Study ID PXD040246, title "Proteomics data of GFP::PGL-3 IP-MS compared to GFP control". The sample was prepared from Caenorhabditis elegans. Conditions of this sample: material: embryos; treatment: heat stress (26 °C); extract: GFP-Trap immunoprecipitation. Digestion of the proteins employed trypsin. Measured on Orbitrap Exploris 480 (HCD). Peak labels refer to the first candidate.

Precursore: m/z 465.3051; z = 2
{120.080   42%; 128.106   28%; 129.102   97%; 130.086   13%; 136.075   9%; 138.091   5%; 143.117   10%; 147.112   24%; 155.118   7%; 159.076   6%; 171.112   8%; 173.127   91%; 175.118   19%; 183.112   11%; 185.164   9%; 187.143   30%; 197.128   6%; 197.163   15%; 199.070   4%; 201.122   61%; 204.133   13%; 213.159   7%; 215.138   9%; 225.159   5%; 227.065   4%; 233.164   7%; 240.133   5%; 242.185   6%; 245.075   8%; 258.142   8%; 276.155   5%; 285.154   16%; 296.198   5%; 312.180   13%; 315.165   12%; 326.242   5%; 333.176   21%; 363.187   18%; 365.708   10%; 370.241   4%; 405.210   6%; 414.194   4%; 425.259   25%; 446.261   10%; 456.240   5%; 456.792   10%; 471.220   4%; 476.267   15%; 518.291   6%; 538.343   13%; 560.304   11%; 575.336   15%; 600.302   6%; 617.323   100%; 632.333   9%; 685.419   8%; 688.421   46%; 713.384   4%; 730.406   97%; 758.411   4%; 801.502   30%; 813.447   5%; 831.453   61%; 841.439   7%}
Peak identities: 129.102 is y1-H2O, 130.086 is y1-NH3, 147.112 is y1, 225.159 is b2-NH3, 242.185 is b2, 258.142 is y2-H2O, 276.155 is y2, 363.187 is y3, 456.792 is parent-NH3 2+, 476.267 is y4, 575.336 is y5, 688.421 is y6, 801.502 is y7
Match: KLLVLSEK [confident, 99%]
Molecular formula: C43H80N10O12 | Monoisotopic mass: 928.5957 Da | Matched intensity: 25% | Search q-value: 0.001 | Protein: NUP160 middle TPR domain-containing protein (npp-6, Q8T8M4)